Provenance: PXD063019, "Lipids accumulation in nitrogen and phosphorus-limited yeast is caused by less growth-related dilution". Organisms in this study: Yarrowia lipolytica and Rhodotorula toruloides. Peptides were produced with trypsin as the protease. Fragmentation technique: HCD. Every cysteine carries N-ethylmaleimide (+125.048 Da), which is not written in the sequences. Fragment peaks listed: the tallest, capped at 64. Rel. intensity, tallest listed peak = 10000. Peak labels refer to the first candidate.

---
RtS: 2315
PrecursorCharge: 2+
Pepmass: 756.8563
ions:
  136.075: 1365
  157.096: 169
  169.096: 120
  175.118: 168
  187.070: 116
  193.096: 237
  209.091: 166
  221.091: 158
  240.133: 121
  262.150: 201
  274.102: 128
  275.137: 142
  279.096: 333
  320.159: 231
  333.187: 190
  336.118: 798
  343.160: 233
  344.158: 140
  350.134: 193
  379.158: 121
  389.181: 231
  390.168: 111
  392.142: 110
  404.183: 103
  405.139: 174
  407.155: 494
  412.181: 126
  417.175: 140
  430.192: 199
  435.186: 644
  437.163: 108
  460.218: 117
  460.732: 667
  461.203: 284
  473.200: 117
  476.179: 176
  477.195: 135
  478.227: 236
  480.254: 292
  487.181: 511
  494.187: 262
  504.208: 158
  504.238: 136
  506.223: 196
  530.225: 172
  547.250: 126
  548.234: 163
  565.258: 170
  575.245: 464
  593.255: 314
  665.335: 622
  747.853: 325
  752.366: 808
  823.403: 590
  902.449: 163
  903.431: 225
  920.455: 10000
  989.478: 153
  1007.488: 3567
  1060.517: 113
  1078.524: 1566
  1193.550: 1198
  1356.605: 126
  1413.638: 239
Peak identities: 175.118 (y1), 262.150 (y2), 333.187 (y3), 480.254 (y4), 665.335 (y6), 752.366 (y7), 823.403 (y8), 920.455 (y9), 460.732 (y9++), 1007.488 (y10), 1078.524 (y11), 1193.550 (y12), 1356.605 (y13), 1413.638 (y14), 157.096 (b2), 320.159 (b3), 435.186 (b4), 506.223 (b5), 593.255 (b6), 902.449 (y9-H2O), 903.431 (y9-NH3), 989.478 (y10-H2O), 1060.517 (y11-H2O), 417.175 (b4-H2O), 575.245 (b6-H2O), 478.227 (a5), 565.258 (a6), 747.853 (precursor-H2O++), 169.096 (internal PA), 187.070 (internal DA), 193.096 (internal GY-CO), 221.091 (internal GY), 274.102 (internal DAS), 279.096 (internal YD), 336.118 (internal GYD), 343.160 (internal SPAS), 344.158 (internal ASGQ), 350.134 (internal YDA), 407.155 (internal GYDA), 437.163 (internal YDAS), 136.075 (immonium Y)
Sequence: VGYDASPASGQFASR (near certain, 99%)
PTMs: none
Formula: C65H97N19O23
Theoretical neutral mass: 1511.7005 Da
Bond coverage: 13 of 14
Precursor neutral mass: 1511.698 Da